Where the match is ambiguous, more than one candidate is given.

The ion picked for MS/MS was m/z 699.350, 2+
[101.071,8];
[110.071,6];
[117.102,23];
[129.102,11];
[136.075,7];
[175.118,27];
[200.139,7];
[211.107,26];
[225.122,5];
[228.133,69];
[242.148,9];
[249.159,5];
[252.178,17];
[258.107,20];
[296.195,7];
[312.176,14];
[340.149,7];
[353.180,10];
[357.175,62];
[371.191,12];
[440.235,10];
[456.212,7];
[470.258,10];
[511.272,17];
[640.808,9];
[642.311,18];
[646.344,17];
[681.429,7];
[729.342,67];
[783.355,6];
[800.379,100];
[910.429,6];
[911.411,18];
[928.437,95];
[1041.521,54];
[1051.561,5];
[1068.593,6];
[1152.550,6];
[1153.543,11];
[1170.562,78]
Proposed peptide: VQELQASMAQHR
Estimated confidence: very strong
Molecular formula: C57H96N20O19S
Theoretical neutral mass: 1396.6881 Da
Intensity explained: 88%
Bonds covered: 10 of 11
Source protein: Pleckstrin homology-like domain family B member 3 (PHLDB3, Q6NSJ2)
Residues: 264-275
Neutral mass: 1396.685 Da
Order not shown by the fragments: V1-Q2
Fragment ions: imm. Q (101.071), imm. H (110.071), y1 (175.118), a2 (200.139), b2-NH3 (211.107), b2 (228.133), int(LQ) (242.148), int(QE) (258.107), y2 (312.176), b3-NH3 (340.149), int(QEL-H2O) (353.180), b3 (357.175), int(QEL) (371.191), y3 (440.235), y8-NH3++ (456.212), b4 (470.258), y4 (511.272), y11-H2O++ (640.808), y5 (642.311), y6 (729.342), y7-NH3 (783.355), y7 (800.379), y8-H2O (910.429), y8-NH3 (911.411), y8 (928.437), y9 (1041.521), y10-H2O (1152.550), y10-NH3 (1153.543), y10 (1170.562)

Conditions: Origin (species): Homo sapiens. Recorded for this sample: strain: HEK293; material: cells; extract: total proteome; method: SILAC labelling; fraction: 13. Proteolysis was carried out with trypsin. Fragmentation was done with HCD.